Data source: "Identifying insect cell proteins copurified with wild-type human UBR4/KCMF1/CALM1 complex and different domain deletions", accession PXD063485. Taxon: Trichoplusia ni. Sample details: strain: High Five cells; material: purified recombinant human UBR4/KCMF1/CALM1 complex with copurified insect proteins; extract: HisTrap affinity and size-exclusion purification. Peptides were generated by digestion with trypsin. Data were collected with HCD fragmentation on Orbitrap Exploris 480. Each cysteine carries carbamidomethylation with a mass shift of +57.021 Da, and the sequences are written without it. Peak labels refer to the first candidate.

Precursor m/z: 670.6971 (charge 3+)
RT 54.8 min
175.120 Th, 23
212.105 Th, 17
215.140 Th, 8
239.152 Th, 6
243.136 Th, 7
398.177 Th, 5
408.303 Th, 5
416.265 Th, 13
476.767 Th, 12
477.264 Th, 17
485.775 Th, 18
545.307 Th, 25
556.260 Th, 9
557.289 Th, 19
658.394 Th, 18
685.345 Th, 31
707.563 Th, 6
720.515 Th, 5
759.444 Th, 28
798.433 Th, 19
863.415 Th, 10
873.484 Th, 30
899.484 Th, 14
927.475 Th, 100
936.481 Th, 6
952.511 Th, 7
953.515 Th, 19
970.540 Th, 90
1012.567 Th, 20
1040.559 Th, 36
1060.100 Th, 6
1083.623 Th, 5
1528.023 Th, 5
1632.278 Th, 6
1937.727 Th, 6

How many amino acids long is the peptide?
16 residues long.

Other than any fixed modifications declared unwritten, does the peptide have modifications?
No reportable modification.

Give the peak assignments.
  927.475 b7
  970.540 y8
  1040.559 b8
  685.345 b5
  873.484 y7
  759.444 y6
  545.307 y4
  175.120 y1
  1012.567 a8
  798.433 b6
  953.515 y8-NH3
  557.289 b4
  658.394 y5
  485.775 y8 2+
  477.264 y8-NH3 2+
  212.105 internal PN
  899.484 a7
  416.265 y3
  476.767 y8-H2O 2+
  215.140 internal TL
  243.136 internal LE
  239.152 b2-NH3
  1083.623 y9

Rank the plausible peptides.
VRWDQLELPNTLELQR, near certain

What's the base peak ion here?
m/z: 927.475 | Ion: b7 | Description: the first 7 residues (VRWDQLE), charge 1+

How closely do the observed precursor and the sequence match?
The calculated m/z is 670.6971, so the error is 0.0 ppm.

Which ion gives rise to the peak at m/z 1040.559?
m/z 1040.559 corresponds to b8, i.e. the first 8 residues (VRWDQLEL), charge 1+.